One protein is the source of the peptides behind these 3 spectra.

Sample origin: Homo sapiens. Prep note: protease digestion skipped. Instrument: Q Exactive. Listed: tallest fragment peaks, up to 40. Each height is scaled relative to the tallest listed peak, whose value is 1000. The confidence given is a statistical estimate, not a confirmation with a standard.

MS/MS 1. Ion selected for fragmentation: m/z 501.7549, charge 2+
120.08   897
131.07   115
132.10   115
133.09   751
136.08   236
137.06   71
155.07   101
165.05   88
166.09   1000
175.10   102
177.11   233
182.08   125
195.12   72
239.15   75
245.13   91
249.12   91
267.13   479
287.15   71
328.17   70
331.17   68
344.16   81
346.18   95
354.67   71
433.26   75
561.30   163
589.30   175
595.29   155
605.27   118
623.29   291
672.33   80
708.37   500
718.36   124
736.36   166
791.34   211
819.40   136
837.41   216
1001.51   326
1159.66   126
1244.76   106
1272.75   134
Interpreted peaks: immonium Y = 136.08 | y1 = 166.09 | b2 = 245.13 | y2-H2O = 249.12 | y2 = 267.13 | b3-H2O = 328.17 | b3 = 346.18 | int PTYGGI = 589.30 | a6 = 595.29 | b6-H2O = 605.27 | b6 = 623.29 | a7 = 708.37 | b7-H2O = 718.36 | b7 = 736.36 | b8-H2O = 819.40 | b8 = 837.41
Call: FPTYGGITF
Probability correct: 0.98
Other possibilities: none close

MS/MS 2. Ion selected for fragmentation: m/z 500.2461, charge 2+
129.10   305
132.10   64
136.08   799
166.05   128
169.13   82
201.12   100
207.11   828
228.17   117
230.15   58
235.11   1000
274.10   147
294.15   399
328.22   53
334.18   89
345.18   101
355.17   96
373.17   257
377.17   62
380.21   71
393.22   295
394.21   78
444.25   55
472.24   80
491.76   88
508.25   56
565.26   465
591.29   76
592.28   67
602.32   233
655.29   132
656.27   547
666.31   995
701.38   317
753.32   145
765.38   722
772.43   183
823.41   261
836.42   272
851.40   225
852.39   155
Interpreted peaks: immonium Y = 136.08 | y1 = 166.05 | int VT = 201.12 | a2 = 207.11 | int VK = 228.17 | y2-CH4SO = 230.15 | b2 = 235.11 | int TGD = 274.10 | y2 = 294.15 | b3 = 334.18 | int VTGD = 373.17 | y3 = 393.22 | y4-CH4SO = 444.25 | y4 = 508.25 | y5 = 565.26 | y6-CH4SO = 602.32 | y6 = 666.31 | y7-CH4SO = 701.38 | y7 = 765.38 | y8 = 836.42
Call: YAVTGDVKM(ox)
Probability correct: 0.99
Other possibilities: none close

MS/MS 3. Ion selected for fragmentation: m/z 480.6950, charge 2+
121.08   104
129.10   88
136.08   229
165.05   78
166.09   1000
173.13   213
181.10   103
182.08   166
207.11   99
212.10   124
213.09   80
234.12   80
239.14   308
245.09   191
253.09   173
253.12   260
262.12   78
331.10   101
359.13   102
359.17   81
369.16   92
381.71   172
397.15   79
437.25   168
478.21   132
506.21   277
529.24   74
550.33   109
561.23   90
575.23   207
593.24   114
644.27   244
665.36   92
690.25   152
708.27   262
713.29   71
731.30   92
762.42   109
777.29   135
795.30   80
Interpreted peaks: y1 = 166.09 | b2-CH4SO = 181.10 | int PN = 212.10 | int NF-CO = 234.12 | b2 = 245.09 | y2 = 253.12 | int NF = 262.12 | b3 = 359.13 | int PNF = 359.17 | a4 = 478.21 | b4 = 506.21 | b5-CH4SO = 529.24 | int PNFSD = 561.23 | b5-H2O = 575.23 | b5 = 593.24 | b6-CH4SO = 644.27 | b6-H2O = 690.25 | b6 = 708.27 | b7-H2O = 777.29 | b7 = 795.30
Call: M(ox)PNFSDSF
Probability correct: 0.98
Other possibilities: none close

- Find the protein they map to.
  Nuclear factor NF-kappa-B p105 subunit (NFKB1, P19838).

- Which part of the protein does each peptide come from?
  MPNFSDSF (367-374), FPTYGGITF (411-419), YAVTGDVKM (519-527).

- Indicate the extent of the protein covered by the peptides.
  The sequence coverage is 26 of 968 residues, equal to 3%.